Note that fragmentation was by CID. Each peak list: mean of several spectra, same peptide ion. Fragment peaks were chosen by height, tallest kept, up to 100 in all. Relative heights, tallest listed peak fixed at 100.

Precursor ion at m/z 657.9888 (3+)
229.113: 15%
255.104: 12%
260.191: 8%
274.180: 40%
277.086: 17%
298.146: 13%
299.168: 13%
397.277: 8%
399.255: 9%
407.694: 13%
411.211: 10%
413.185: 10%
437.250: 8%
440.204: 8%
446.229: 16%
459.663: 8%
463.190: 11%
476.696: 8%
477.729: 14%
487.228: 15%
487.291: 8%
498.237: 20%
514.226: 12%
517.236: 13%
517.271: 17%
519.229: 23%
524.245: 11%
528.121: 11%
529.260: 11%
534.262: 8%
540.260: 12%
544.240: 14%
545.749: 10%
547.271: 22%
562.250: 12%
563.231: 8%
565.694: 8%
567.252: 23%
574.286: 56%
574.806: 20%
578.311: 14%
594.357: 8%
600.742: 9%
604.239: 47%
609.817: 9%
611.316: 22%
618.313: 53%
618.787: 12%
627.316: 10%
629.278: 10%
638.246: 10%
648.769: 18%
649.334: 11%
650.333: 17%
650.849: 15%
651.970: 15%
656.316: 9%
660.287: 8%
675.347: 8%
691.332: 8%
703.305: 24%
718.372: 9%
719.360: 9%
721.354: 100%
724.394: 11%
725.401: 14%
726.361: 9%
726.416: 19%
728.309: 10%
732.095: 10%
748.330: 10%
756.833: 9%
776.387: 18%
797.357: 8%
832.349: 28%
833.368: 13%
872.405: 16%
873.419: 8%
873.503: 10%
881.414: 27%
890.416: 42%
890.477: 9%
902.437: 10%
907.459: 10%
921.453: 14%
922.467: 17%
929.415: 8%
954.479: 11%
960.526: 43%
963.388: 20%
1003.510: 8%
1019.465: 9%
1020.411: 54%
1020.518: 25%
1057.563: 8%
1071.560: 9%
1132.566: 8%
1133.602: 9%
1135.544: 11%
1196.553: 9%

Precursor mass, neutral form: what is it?
(m/z − 1.00728) × 3 = 1970.945 Da.

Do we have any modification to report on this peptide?
Nope.

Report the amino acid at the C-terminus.
R (arginine).

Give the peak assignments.
274.180 (y_2), 411.211 (b_8-NH3(2+)), 446.229 (y_4), 498.237 (b_5), 529.260 (y_5-H2O), 547.271 (y_5), 611.316 (b_6), 618.313 (y_6), 618.787 (b_13-NH3(2+)), 651.970 (prec-H2O(3+)), 719.360 (y_7), 724.394 (b_7), 776.387 (y_8), 797.357 (y_16-H2O(2+)), 833.368 (y_9), 872.405 (y_10-H2O), 873.419 (y_10-NH3), 890.416 (y_10), 929.415 (y_18(2+)), 1019.465 (y_11), 1196.553 (b_12)

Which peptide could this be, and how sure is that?
GGFVHLINDEGGGTATGDVR (confidence 0.99)

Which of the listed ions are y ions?
y2, y4, y5, y6, y7, y8, y9, y10, y11 and y18.

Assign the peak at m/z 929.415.
The identity of the m/z 929.415 peak is y_18(2+): the last 18 residues (FVHLINDEGGGTATGDVR), charge 2+.

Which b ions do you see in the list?
b5, b6, b7 and b12.